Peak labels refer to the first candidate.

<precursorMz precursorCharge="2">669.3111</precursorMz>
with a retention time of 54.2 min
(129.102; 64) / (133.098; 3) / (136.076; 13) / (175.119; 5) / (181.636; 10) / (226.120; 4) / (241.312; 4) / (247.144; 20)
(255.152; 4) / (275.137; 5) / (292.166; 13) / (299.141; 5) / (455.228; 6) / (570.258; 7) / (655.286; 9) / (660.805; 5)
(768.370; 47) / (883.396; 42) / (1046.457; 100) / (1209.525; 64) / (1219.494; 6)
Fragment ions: 136.08 is imm. Y, 175.12 is y1, 275.14 is b2-NH3, 292.17 is b2, 455.23 is b3, 570.26 is b4, 655.29 is y5, 660.81 is p-NH3 2+, 768.37 is y6, 883.40 is y7, 1046.46 is y8, 1209.53 is y9
Best match: KYYDID(-18.01)GYYR (85%)
Modified residues: dehydration on D6
Molecular formula: C64H84N14O18
Precursor mass error: -0.9 ppm
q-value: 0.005
Precursor neutral mass: 1336.608 Da
Order not fixed by the main ion series: D6-Y9

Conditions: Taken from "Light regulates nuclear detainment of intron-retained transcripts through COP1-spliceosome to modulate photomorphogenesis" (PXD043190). The sample under study is from Arabidopsis thaliana. Sample details: genotype: DCS1 overexpression (YFP tag); treatment: immunoprecipitation bait DCS1 (YFP tag). Protein digestion was performed with trypsin. Run on Orbitrap Fusion, fragmented with HCD.